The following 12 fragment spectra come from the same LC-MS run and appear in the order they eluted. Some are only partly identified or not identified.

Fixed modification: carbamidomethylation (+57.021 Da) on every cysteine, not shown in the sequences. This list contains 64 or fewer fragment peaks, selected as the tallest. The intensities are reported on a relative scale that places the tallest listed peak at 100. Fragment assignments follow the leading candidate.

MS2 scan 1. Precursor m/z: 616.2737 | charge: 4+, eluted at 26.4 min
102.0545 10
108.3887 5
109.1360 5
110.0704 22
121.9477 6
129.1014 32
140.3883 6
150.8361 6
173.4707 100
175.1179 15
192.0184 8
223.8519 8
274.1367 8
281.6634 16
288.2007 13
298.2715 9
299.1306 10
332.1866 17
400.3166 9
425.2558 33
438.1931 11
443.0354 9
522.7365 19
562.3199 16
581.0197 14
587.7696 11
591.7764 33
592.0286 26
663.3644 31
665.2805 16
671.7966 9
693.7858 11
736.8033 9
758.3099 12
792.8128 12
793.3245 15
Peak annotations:
m/z 175.1179: y1 +R
m/z 288.2007: y2 +I
m/z 425.2558: y3 +H
m/z 562.3199: y4 +H
m/z 281.6634: y4++
m/z 663.3644: y5 +T
m/z 332.1866: y5++
m/z 522.7365: b8++
m/z 665.2805: b11-H3PO4++
m/z 693.7858: b12-H3PO4++
m/z 758.3099: b13-H3PO4++
m/z 102.0545: a1
m/z 591.7764: prec-H3PO4++++
m/z 110.0704: H immonium
m/z 592.0286: prec-H3PO4++++ iso1
Sequence: ERREEQTDTS[+79.9663]DGESVTHHIR (55%); or ERREEQTDT[+79.9663]SDGESVTHHIR (25%); or ERREEQTDTSDGES[+79.9663]VTHHIR (5%)
Protein match: Guanine nucleotide-binding protein-like 1 (GNL1, P36915)
Protein positions: 42-61

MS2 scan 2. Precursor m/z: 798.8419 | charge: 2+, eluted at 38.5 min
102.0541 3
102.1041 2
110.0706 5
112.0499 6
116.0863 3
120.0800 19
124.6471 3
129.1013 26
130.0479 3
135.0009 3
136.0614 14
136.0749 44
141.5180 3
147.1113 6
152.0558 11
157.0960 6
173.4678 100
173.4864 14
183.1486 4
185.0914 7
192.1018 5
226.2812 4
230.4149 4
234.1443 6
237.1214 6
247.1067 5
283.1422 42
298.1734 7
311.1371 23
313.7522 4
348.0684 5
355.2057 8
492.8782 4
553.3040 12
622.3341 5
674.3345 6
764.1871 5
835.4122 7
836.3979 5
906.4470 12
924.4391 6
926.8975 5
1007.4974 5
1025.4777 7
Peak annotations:
m/z 147.1113: y1 +K
m/z 355.2057: y3 +HA
m/z 553.3040: y5 +PT
m/z 311.1371: b2 +FY
m/z 129.1013: y1-H2O
m/z 622.3341: y6-H3PO4
m/z 924.4391: y10-H3PO4
m/z 283.1422: a2
m/z 110.0706: H immonium
m/z 120.0800: F immonium
m/z 136.0749: Y immonium
Sequence: FYYTAGSSS[+79.9663]PTHAK (75%); or FYYTAGSS[+79.9663]SPTHAK (5%)

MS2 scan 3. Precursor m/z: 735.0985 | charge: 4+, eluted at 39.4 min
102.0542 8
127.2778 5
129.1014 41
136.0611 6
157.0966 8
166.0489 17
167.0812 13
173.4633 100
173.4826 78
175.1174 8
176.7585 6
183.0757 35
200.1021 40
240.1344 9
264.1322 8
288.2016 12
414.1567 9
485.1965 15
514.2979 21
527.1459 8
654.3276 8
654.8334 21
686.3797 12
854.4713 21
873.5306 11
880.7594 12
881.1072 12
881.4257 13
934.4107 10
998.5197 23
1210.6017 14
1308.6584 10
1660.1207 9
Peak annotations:
m/z 175.1174: y1 +R
m/z 288.2016: y2 +I
m/z 514.2979: y4 +PE
m/z 686.3797: y6 +AT
m/z 854.4713: y8 +PA
m/z 998.5197: y10 +GS
m/z 1210.6017: y12 +PD
m/z 654.3276: y13++ +P
m/z 200.1021: b2 +AQ
m/z 183.0757: b2-NH3
m/z 240.1344: internal APA
m/z 414.1567: internal PSDN
m/z 485.1965: internal PSDNA
m/z 102.0542: E immonium
Sequence: AQPSDNAPAKGNKS[+79.9663]PSPPDGSPAATPEIR (40%); or AQPSDNAPAKGNKSPS[+79.9663]PPDGSPAATPEIR (40%); or AQPS[+79.9663]DNAPAKGNKSPSPPDGSPAATPEIR (10%)
Protein match: Myc box-dependent-interacting protein 1 (BIN1, O00499)
Protein positions: 283-311

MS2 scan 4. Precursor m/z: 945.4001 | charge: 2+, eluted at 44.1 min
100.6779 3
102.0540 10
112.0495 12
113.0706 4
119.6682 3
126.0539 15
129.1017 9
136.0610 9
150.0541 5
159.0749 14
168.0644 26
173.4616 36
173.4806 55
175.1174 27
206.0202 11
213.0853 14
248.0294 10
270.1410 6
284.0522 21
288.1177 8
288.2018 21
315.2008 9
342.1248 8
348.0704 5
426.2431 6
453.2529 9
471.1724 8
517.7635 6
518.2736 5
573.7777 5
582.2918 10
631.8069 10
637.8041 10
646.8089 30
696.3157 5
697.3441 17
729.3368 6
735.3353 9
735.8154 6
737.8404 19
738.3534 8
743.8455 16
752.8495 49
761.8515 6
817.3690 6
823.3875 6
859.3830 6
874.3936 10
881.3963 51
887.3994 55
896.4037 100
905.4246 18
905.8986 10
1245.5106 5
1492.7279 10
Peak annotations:
m/z 175.1174: y1 +R
m/z 288.2018: y2 +I
m/z 159.0749: b2 +TG
m/z 288.1177: b3 +E
m/z 453.2529: y8-H3PO4++
m/z 517.7635: y9-H3PO4++
m/z 582.2918: y10-H3PO4++
m/z 646.8089: y11-H3PO4++
m/z 752.8495: y13-H3PO4++
m/z 817.3690: y14-H3PO4++
m/z 896.4037: prec-H3PO4++
m/z 471.1724: internal EPDE
m/z 102.0540: E immonium
Sequence: TGEPDEEEGTFRSS[+79.9663]IR (65%); or TGEPDEEEGTFRS[+79.9663]SIR (25%); or TGEPDEEEGT[+79.9663]FRSSIR (10%)
Protein match: Phospholemman (FXYD1, O00168)
Protein positions: 70-85

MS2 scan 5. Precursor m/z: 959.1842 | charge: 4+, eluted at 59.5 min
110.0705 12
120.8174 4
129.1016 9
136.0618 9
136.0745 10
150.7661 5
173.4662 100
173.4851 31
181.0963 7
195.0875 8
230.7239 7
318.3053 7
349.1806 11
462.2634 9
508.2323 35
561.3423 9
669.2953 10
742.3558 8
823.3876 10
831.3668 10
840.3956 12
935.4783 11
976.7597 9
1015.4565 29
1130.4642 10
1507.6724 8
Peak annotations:
m/z 349.1806: y3 +SSR
m/z 462.2634: y4 +L
m/z 561.3423: y5 +V
m/z 1015.4565: y8 +PNY[+79.9663]
m/z 508.2323: y8++
m/z 195.0875: b2 +HG
m/z 840.3956: b15++
m/z 669.2953: b18+++ +PDN
m/z 110.0705: H immonium
m/z 136.0745: Y immonium
Sequence: HGGYKPSDEHKTDLNPDNLQGGDDLDPNY[+79.9663]VLSSR (60%)

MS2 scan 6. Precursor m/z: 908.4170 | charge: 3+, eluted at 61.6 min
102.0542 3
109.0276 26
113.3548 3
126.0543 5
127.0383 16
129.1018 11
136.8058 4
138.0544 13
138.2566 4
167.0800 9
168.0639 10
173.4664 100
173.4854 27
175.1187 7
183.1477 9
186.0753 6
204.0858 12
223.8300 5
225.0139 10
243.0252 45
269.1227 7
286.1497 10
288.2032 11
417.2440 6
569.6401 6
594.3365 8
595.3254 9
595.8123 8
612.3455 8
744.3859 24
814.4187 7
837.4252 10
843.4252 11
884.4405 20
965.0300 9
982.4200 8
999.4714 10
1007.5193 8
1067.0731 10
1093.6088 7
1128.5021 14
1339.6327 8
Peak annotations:
m/z 175.1187: y1 +R
m/z 288.2032: y2 +L
m/z 417.2440: y3 +E
m/z 744.3859: y6 +PTE
m/z 982.4200: y8 +AS[+79.9663]
m/z 286.1497: b2 +ER
m/z 612.3455: b5 +PKT
m/z 1007.5193: b9
m/z 884.4405: y8-H3PO4
m/z 999.4714: y9-H3PO4
m/z 1128.5021: y10-H3PO4
m/z 269.1227: b2-NH3
m/z 594.3365: b5-H2O
m/z 102.0542: a1
Sequence: ERPKTPPSNLS[+79.9663]PIEDAS[+79.9663]PTEELR (85%)
Modified residues: phosphorylation on S11 and phosphorylation on S17
Protein match: Protein piccolo (PCLO, Q9Y6V0)
Protein positions: 1821-1843

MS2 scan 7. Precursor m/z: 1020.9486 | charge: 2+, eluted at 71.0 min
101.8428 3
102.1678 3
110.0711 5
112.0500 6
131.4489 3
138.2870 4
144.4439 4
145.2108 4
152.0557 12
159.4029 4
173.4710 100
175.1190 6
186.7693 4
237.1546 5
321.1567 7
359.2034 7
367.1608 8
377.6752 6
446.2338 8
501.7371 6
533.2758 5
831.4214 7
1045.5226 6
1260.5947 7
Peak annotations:
m/z 175.1190: y1 +R
m/z 359.2034: y3 +PS
m/z 446.2338: y4 +S
m/z 533.2758: y5 +S
m/z 831.4214: y8 +ANL
m/z 1045.5226: y10 +DV
m/z 1260.5947: y12 +SQ
m/z 367.1608: b4-H3PO4
Sequence: [-17.0265]-QSS[+79.9663]VTSQSQDVANLSSPSR (25%); or [-17.0265]-QSSVTS[+79.9663]QSQDVANLSSPSR (25%); or [-17.0265]-QS[+79.9663]SVTSQSQDVANLSSPSR (20%); or [-17.0265]-QSSVT[+79.9663]SQSQDVANLSSPSR (10%)

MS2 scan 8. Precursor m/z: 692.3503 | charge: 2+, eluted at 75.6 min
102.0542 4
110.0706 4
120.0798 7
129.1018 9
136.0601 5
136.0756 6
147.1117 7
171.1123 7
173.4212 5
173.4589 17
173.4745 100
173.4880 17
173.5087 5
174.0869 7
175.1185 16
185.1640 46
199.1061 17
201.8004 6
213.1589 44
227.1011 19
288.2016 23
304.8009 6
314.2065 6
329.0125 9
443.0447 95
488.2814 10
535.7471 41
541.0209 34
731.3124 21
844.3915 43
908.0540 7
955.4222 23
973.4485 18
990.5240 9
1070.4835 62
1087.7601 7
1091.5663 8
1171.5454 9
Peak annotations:
m/z 175.1185: y1 +R
m/z 288.2016: y2 +L
m/z 488.2814: y4 +AE
m/z 731.3124: y5 +Y[+79.9663]
m/z 844.3915: y6 +L
m/z 973.4485: y7 +E
m/z 1070.4835: y8 +P
m/z 535.7471: y8++
m/z 1171.5454: y9 +T
m/z 213.1589: b2 +VL
m/z 314.2065: b3 +T
m/z 955.4222: y7-H2O
m/z 185.1640: a2
m/z 171.1123: internal TP-CO
m/z 199.1061: internal TP
m/z 227.1011: internal PE
m/z 102.0542: E immonium
m/z 136.0756: Y immonium
Sequence: VLTPELY[+79.9663]AELR (99%)
Modified residues: phosphorylation on Y7
Protein match: Creatine kinase B-type (CKB, P12277)
Protein positions: 33-43

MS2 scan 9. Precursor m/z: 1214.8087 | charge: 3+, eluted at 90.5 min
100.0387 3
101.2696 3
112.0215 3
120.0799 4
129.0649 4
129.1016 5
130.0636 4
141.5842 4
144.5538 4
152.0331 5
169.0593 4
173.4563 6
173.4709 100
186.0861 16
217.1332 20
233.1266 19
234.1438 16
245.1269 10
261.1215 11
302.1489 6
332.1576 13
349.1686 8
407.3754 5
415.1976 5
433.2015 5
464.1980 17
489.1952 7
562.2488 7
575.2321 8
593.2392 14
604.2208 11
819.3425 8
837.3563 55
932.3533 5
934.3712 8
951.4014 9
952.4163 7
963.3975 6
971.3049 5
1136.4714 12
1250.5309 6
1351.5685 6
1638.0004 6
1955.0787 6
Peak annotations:
m/z 234.1438: y2 +SK
m/z 349.1686: y3 +D
m/z 464.1980: y4 +D
m/z 593.2392: y5 +E
m/z 837.3563: y7 +PF
m/z 951.4014: y8 +N
m/z 1136.4714: y11 +GGA
m/z 1250.5309: y12 +N
m/z 1351.5685: y13 +T
m/z 963.3975: y19++
m/z 186.0861: b2 +GQ
m/z 129.1016: y1-H2O
m/z 575.2321: y5-H2O
m/z 819.3425: y7-H2O
m/z 934.3712: y8-NH3
m/z 169.0593: b2-NH3
m/z 129.0649: internal GA
m/z 217.1332: internal PF-CO
m/z 233.1266: internal PY-CO
m/z 245.1269: internal PF
m/z 261.1215: internal PY
m/z 302.1489: internal PFG
m/z 332.1576: internal PYA
m/z 489.1952: internal PFED
m/z 562.2488: internal PYATE
m/z 604.2208: internal PFEDD
m/z 120.0799: F immonium
Sequence: GQPYATEWS[+79.9663]DDESGNPFGGSETNGGANPFEDDSK (30%); or GQPYAT[+79.9663]EWSDDESGNPFGGSETNGGANPFEDDSK (25%); or GQPYATEWSDDES[+79.9663]GNPFGGSETNGGANPFEDDSK (20%); or GQPY[+79.9663]ATEWSDDESGNPFGGSETNGGANPFEDDSK (5%)
Protein match: Protein kinase C and casein kinase substrate in neurons protein 1 (PACSIN1, Q9BY11)
Protein positions: 353-386

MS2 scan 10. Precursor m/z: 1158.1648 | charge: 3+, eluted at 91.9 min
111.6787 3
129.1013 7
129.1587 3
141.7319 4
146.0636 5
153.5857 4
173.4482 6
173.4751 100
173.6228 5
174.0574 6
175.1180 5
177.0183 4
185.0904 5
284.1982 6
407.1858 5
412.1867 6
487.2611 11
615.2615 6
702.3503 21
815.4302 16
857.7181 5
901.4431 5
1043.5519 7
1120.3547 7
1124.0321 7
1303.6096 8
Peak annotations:
m/z 175.1180: y1 +R
m/z 487.2611: y5
m/z 702.3503: y8 +GSA
m/z 815.4302: y9 +L
m/z 1043.5519: y11 +EV
m/z 901.4431: y18++
m/z 174.0574: b1 +[+42.0106]-M
m/z 146.0636: a1
Sequence: [+42.0106]-MLDPS[+79.9663]SSEEESDEIVEEESGKEVLGSAPSGAR (15%); or [+42.0106]-MLDPSSSEEES[+79.9663]DEIVEEESGKEVLGSAPSGAR (15%); or [+42.0106]-MLDPSSS[+79.9663]EEESDEIVEEESGKEVLGSAPSGAR (10%); or [+42.0106]-MLDPSS[+79.9663]SEEESDEIVEEESGKEVLGSAPSGAR (10%)

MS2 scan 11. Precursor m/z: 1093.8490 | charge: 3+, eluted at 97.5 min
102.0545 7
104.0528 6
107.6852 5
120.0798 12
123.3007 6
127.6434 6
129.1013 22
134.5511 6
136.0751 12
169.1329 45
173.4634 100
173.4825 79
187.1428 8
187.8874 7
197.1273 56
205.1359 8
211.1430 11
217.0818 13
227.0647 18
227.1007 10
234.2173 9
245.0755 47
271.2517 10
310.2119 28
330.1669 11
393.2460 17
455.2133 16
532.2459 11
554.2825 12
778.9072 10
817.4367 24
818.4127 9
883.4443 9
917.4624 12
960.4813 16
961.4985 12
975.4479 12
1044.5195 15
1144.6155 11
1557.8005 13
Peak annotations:
m/z 817.4367: y7
m/z 1144.6155: y10 +DLV
m/z 778.9072: y14++
m/z 245.0755: b2 +ED
m/z 455.2133: b4 +LP
m/z 554.2825: b5 +V
m/z 129.1013: y1-H2O
m/z 227.0647: b2-H2O
m/z 102.0545: a1
m/z 217.0818: a2
m/z 330.1669: a3
m/z 310.2119: internal LPV
Sequence: EDLPVITIDPAS[+79.9663]PQS[+79.9663]PESVDLVNEELKGK (40%); or EDLPVIT[+79.9663]IDPASPQS[+79.9663]PESVDLVNEELKGK (10%); or EDLPVIT[+79.9663]IDPAS[+79.9663]PQSPESVDLVNEELKGK (5%)

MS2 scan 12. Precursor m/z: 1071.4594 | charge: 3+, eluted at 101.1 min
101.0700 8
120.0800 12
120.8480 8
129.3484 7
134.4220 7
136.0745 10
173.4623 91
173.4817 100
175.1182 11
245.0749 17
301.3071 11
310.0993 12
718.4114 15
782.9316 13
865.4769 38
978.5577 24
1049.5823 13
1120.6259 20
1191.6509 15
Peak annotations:
m/z 175.1182: y1 +R
m/z 718.4114: y6
m/z 865.4769: y7 +F
m/z 978.5577: y8 +L
m/z 1049.5823: y9 +A
m/z 1120.6259: y10 +A
m/z 1191.6509: y11 +A
m/z 101.0700: Q immonium
m/z 120.0800: F immonium
m/z 136.0745: Y immonium
Sequence: VYQTS[+79.9663]PTDEDEEDEESSAAALFTSELLR (50%); or VY[+79.9663]QTSPTDEDEEDEESSAAALFTSELLR (10%); or VYQTSPTDEDEEDEES[+79.9663]SAAALFTSELLR (10%); or VYQTSPTDEDEEDEESS[+79.9663]AAALFTSELLR (10%)

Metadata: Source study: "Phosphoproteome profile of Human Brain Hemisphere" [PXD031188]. Taxon: Homo sapiens. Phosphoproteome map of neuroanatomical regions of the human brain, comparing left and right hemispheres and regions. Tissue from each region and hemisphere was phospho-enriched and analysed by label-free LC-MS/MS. Recorded for this sample: material: brain, frontal cortex; hemisphere: left; extract: TiO2 phosphopeptide enrichment. Protease: trypsin. Spectra were recorded on Orbitrap Fusion using HCD fragmentation.